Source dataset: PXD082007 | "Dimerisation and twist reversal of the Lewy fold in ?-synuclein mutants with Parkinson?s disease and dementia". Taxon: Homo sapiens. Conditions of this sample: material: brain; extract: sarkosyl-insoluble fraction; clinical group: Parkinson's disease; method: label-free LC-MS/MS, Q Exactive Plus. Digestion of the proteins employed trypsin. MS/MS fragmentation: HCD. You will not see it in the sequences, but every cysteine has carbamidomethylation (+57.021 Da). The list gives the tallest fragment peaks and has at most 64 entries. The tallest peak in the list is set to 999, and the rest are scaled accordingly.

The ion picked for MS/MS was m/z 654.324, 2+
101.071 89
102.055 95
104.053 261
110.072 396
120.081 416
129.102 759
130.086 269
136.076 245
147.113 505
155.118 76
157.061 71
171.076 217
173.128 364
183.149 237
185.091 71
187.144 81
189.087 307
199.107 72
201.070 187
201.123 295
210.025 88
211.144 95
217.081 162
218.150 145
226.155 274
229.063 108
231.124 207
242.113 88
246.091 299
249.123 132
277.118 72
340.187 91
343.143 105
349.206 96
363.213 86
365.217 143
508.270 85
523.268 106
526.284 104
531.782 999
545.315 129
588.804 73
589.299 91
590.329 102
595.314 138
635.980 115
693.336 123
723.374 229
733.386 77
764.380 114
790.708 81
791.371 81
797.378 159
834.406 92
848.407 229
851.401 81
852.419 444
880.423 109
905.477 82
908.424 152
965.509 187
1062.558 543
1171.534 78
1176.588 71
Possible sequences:
1. MNPLEQYERK 99%
Formula: C56H90N16O18S
Calculated monoisotopic mass: 1306.6340 Da
Share of listed intensity explained: 47%
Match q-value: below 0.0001
Protein match: Amyloid beta precursor like protein 1 (APLP1, P51693)
Species: Homo sapiens
Precursor neutral mass: 1306.633 Da
Order not shown by the fragments: Y7-R9
Ions assigned:
mz,ion
101.071,immonium Q
102.055,immonium E
104.053,immonium M
129.102,y1-H2O+
130.086,y1-NH3+
136.076,immonium Y
147.113,y1+
229.063,b2-NH3+
246.091,b2+
340.187,internal PLE
343.143,b3+
523.268,y8-NH3++
531.782,y8++
588.804,y9++
595.314,y4+
723.374,y5+
834.406,y6-H2O+
852.419,y6+
965.509,y7+
1062.558,y8+